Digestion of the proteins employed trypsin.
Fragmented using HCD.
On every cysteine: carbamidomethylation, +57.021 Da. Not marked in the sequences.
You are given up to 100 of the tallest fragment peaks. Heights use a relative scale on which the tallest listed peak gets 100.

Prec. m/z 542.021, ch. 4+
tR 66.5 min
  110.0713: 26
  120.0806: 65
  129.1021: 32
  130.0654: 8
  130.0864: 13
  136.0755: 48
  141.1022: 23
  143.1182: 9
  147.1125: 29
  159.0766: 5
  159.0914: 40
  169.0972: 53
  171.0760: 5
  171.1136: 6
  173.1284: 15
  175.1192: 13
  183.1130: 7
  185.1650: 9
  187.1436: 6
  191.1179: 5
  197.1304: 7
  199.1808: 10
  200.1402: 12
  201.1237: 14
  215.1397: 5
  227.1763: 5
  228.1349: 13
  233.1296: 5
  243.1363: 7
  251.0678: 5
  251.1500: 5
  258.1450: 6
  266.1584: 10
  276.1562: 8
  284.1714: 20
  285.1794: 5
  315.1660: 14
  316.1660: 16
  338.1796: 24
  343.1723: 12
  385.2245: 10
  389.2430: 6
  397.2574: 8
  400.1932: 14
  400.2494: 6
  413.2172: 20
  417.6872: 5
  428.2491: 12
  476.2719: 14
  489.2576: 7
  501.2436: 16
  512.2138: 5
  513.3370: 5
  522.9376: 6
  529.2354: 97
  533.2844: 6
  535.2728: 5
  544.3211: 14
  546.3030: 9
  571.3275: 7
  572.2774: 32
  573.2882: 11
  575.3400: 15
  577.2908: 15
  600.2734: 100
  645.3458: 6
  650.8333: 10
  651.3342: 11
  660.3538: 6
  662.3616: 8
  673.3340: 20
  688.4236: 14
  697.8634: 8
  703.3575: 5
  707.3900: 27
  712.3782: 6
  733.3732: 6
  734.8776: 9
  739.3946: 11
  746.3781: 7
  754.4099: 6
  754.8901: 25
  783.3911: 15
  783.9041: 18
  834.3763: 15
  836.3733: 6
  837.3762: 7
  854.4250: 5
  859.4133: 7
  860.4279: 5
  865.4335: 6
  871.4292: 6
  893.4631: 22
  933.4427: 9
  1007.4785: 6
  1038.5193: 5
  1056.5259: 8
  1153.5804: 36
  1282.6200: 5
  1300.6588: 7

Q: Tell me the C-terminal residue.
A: K (lysine).

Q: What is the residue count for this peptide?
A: Its length is 18 residues.

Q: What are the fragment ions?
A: 110.0713: Imm-H | 120.0806: Imm-F | 129.1021: y1-H2O | 130.0864: y1-NH3 | 136.0755: Imm-Y | 141.1022: AP-CO internal | 147.1125: y1 | 159.0914: Imm-W | 169.0972: AP internal | 251.1500: LH internal | 266.1584: y2-H2O | 284.1714: y2 | 316.1660: PAF internal | 343.1723: b3 | 397.2574: y3 | 400.1932: b4 | 413.2172: PPAF internal | 501.2436: a5 | 512.2138: b5-NH3 | 529.2354: b5 | 544.3211: y4 | 572.2774: a6 | 577.2908: y8^2+ | 600.2734: b6 | 650.8333: y9^2+ | 651.3342: y9^2+ M+1 | 673.3340: PPAFPY internal | 707.3900: y5 | 734.8776: y11^2+ | 783.3911: y12^2+ | 865.4335: b9 | 893.4631: y6 | 1056.5259: y7 | 1153.5804: y8 | 1300.6588: y9

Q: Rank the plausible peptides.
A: RAN[Deamidated]GEAPPAFPYWYFLHK, 98%

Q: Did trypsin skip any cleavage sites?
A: The missed-cleavage count is 1, with no cut after R1.